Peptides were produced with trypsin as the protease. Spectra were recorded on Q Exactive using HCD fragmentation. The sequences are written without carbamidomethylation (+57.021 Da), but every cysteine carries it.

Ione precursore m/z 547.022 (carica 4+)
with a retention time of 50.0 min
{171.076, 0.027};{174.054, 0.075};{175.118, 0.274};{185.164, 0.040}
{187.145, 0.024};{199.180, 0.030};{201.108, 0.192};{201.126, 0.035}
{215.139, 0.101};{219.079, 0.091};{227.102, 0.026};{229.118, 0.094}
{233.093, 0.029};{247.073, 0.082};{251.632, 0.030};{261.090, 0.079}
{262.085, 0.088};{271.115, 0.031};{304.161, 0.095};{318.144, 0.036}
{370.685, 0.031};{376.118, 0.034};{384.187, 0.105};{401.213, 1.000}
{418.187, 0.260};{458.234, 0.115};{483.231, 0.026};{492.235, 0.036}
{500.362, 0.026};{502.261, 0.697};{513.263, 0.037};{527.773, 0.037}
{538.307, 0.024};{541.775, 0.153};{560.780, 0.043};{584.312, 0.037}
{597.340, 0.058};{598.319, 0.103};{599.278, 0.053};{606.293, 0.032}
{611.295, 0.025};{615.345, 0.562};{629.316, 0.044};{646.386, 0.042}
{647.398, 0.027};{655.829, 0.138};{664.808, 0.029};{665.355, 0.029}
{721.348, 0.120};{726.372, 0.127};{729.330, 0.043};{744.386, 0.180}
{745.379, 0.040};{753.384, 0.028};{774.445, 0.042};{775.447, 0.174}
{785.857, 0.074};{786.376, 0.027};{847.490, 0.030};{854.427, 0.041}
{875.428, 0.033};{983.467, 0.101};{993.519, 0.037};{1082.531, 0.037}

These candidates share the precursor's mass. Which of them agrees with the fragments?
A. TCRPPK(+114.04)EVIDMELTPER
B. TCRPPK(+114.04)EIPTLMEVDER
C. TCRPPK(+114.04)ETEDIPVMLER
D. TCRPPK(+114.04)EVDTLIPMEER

Best fit: A
Matched b and y ions stand at 20 for A, 7 for B, 9 for C and 10 for D.

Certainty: very strong
Marked peaks:
175.118,y1
187.145,int LT-CO
201.108,y3^2
215.139,int LT
219.079,int DM-CO
227.102,int PE
229.118,int EV
233.093,int ME-CO
247.073,int DM
251.632,y4^2
261.090,int ME
262.085,b2
304.161,y2
376.118,int DME
384.187,y3-NH3
401.213,y3
418.187,b3
483.231,b7-H2O^2
492.235,b7^2
502.261,y4
541.775,b8^2
597.340,y5-H2O
598.319,b9^2
615.345,y5
655.829,b10^2
665.355,int PPK(+114.04)EV
721.348,b11^2
726.372,y6-H2O
744.386,y6
785.857,b12^2
854.427,b6
875.428,y7
983.467,b7
1082.531,b8